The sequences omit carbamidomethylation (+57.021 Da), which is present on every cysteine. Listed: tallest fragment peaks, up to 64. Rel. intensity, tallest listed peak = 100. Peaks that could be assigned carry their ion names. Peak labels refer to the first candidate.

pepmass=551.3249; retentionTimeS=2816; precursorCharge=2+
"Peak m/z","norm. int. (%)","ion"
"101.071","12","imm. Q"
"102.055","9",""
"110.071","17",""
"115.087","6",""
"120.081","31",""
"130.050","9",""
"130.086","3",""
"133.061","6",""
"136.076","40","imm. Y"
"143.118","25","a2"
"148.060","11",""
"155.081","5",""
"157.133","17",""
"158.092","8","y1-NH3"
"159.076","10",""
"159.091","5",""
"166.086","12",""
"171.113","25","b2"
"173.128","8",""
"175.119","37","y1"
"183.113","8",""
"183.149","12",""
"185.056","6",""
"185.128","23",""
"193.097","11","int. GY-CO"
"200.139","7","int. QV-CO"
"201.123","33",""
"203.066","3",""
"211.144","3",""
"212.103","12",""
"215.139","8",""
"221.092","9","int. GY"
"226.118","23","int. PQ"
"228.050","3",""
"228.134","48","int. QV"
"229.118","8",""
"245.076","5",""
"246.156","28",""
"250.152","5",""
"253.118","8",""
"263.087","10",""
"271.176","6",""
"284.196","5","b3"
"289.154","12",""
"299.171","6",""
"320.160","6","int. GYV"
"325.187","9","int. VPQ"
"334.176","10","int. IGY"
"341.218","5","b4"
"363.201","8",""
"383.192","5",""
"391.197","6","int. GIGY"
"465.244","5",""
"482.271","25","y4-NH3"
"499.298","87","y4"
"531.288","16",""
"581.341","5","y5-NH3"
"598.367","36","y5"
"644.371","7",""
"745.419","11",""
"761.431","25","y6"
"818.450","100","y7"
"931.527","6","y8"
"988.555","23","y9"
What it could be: {"LGIGYVPQVR": 0.99}
PTMs: none; Formula: C51H84N14O13; Calculated mass: 1100.6342 Da; Matched intensity: 60%; Bonds covered: 7 of 9; Source protein: ATPase (Synpcc7942_0815, Q31Q22); Observed mass: 1100.635 Da; Residues whose order the peaks leave open: P7-V9

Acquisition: The analysed material came from Synechococcus elongatus PCC 7942 = FACHB-805. Recorded for this sample: strain: PCC 7942; material: isolated thylakoid membranes; genotype: wild type; medium: BG11; treatment: growth light (40 µmol photons m-2 s-1); time: 14 days. The proteins had been digested by trypsin. The mass spectrometer was Q Exactive.